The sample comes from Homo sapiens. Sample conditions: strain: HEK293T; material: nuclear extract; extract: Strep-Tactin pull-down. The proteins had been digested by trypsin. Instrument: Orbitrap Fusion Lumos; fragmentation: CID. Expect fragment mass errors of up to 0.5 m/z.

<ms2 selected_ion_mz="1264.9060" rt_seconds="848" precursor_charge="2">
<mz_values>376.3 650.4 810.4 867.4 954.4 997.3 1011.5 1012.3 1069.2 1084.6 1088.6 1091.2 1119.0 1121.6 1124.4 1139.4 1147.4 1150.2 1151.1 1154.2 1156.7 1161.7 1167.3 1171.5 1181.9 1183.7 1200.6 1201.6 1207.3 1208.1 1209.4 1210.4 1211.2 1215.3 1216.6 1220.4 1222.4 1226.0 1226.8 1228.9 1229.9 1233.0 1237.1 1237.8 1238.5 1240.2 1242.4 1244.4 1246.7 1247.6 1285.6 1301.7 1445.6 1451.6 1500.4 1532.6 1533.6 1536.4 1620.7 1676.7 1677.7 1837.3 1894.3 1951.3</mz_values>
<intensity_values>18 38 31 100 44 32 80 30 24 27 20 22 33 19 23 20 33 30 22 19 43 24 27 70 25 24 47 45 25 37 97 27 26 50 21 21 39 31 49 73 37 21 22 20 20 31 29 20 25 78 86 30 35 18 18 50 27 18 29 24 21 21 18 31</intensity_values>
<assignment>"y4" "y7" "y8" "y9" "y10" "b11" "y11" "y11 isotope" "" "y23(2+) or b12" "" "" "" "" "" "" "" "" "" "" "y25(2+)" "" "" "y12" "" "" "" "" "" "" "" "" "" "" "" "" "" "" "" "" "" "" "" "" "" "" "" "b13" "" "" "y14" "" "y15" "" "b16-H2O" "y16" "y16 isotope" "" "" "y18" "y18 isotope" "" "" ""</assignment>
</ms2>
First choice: GC[+57.0215]GSGC[+57.0215]GGC[+57.0215]GSSC[+57.0215]GGC[+57.0215]GSGC[+57.0215]GGC[+57.0215]GSGR
Reliability: very strong, 99%
Calculated mass: 2527.7869 Da | Error: +4.2 ppm | Bonds covered: 12 of 26 | Source protein: Keratin-associated protein 5-2 (KRTAP5-2, Q701N4) | Neutral mass: 2527.797 Da | Stretches of unproven order: G1-C2, G3-C9, G10-S11, G21-C23, G24-R27